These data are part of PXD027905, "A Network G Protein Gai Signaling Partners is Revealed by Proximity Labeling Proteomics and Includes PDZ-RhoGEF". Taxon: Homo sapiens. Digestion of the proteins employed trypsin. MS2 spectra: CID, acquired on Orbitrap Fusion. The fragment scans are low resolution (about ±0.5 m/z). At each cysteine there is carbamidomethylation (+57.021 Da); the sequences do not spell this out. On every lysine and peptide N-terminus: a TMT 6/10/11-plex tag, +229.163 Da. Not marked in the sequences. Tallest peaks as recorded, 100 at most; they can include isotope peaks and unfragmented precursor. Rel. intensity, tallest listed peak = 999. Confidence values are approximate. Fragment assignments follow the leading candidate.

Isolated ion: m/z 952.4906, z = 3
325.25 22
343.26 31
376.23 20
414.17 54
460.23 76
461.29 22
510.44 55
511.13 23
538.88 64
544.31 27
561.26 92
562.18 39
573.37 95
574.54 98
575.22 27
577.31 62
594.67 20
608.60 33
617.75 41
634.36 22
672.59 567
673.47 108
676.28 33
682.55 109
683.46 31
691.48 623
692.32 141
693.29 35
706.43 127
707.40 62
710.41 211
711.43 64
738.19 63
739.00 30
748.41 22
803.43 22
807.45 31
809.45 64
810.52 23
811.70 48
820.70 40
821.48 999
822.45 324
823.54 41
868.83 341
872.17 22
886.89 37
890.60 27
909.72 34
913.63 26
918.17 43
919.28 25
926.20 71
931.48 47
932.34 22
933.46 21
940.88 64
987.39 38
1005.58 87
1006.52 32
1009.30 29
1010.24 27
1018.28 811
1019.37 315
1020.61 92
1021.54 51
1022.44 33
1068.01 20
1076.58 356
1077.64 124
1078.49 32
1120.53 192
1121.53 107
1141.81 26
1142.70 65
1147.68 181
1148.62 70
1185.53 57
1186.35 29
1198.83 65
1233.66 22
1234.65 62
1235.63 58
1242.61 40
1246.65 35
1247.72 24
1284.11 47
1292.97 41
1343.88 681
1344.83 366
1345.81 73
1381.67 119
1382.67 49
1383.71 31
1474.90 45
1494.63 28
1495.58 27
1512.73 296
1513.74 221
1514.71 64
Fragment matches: y(4) at 460.23, y(5) +L at 573.37, y(6) +H at 710.41, y(7) +V at 809.45, y(10) +GPL at 1076.58, y(11) +A at 1147.68, y(11)^2 at 574.54, y(12) +V at 1246.65, y(13) +P at 1343.88, y(13)^2 at 672.59, y(14) +M at 1474.90, y(16)^2 +NF at 868.83, y(17)^2 +N(deam) at 926.20, y(19)^2 +PS at 1018.28, b(1) +I at 343.26, b(3) +YA at 577.31, b(4) +E at 706.43, b(5) +D at 821.48, b(7) +PS at 1005.58, b(8) +N(deam) at 1120.53, b(8)^2 at 561.26, b(9) +N at 1234.65, b(10) +F at 1381.67, b(10)^2 at 691.48, b(11) +M at 1512.73, b(20)^2 at 1198.83, b(5)-H2O at 803.43, y(4) M+1 at 461.29, b(4) M+1 at 707.40, y(6) M+1 at 711.43, y(7) M+1 at 810.52, b(5) M+1 at 822.45, b(7) M+1 at 1006.52, y(10) M+1 at 1077.64, b(8) M+1 at 1121.53, y(11) M+1 at 1148.62, b(9) M+1 at 1235.63, y(12) M+1 at 1247.72, y(13) M+1 at 1344.83, b(10) M+1 at 1382.67, b(11) M+1 at 1513.74
Candidate peptides:
- IYAEDPSN(deam)NFMPVAGPLVHLSTPR (90%)
- IYAEDPSNN(deam)FMPVAGPLVHLSTPR (5%)
Molecular formula: C126[13C]4H200N31[15N]O38S
Monoisotopic mass: 2854.4527 Da
Explained intensity: 74%
Cleavages seen: 16 of 23
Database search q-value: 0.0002
Protein match: Methylcrotonoyl-CoA carboxylase subunit alpha, mitochondrial (MCCC1, Q96RQ3)
Organism: Homo sapiens
Measured neutral mass: 2854.450 Da